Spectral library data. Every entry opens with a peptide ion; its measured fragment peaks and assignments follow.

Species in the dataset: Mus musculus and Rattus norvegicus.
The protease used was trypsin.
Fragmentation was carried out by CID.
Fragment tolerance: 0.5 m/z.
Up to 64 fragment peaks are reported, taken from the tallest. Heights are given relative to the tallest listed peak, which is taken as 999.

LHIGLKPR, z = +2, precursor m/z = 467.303
166.09	43	?
178.07	63	?
215.12	21	?
223.14	93	a2
234.12	147	b2-NH3
251.14	630	b2
272.19	75	y2
335.18	22	?
336.34	29	a3
342.30	73	?
345.37	24	?
346.26	56	b3-H2O
353.14	34	?
354.96	26	?
359.42	22	?
364.30	357	b3
373.18	21	?
378.12	32	?
381.31	29	?
389.29	22	?
393.33	34	?
400.34	90	y3
401.80	43	?
404.39	25	?
405.42	47	?
406.42	23	?
407.18	60	?
410.79	413	y7++
413.28	28	?
414.77	30	?
415.94	26	?
416.91	23	?
420.33	23	?
421.30	93	b4
422.34	51	?
424.51	35	?
426.73	37	?
428.43	24	?
430.59	24	?
431.35	58	?
432.38	40	?
435.92	63	?
437.08	31	?
438.57	30	?
439.32	59	?
440.43	25	?
506.20	31	?
513.40	87	y4
529.16	21	?
533.55	25	?
534.36	70	b5
548.94	34	?
556.78	79	?
559.69	39	?
560.96	22	?
562.15	34	?
570.43	893	y5
571.36	42	y5 iso1
592.47	26	?
662.51	21	b6
683.53	999	y6
684.48	48	y6 iso1
690.51	40	?
718.40	35	?
Estimated confidence: 99%